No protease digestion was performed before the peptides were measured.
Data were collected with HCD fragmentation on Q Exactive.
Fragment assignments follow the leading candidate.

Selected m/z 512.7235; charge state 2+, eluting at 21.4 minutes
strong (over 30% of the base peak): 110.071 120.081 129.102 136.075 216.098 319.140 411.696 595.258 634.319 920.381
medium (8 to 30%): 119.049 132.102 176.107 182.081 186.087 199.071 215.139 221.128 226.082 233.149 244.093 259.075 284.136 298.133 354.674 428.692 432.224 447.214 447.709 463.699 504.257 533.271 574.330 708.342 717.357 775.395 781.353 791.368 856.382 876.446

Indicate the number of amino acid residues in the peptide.
Peptide length = 8 residues.

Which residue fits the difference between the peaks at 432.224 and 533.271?
Taking the difference yields 101.047, in agreement with threonine (T), residue mass 101.048.

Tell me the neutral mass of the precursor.
That works out to 1023.432 Da: (m/z − 1.00728) × 2.

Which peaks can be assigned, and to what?
182.081 → y1+
319.140 → y2+
432.224 → y3+
533.271 → y4+
634.319 → y5+
781.353 → y6+
244.093 → b2+
717.357 → y6-CH4SO+
226.082 → b2-H2O+
216.098 → a2+
215.139 → internal TI
110.071 → imm H
136.075 → imm Y

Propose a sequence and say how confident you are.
{"NEM(+15.99)TTIHY": 0.99}

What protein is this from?
RNA helicase aquarius (AQR, O60306), residues 324 to 331.

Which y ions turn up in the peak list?
y1, y2, y3, y4, y5 and y6.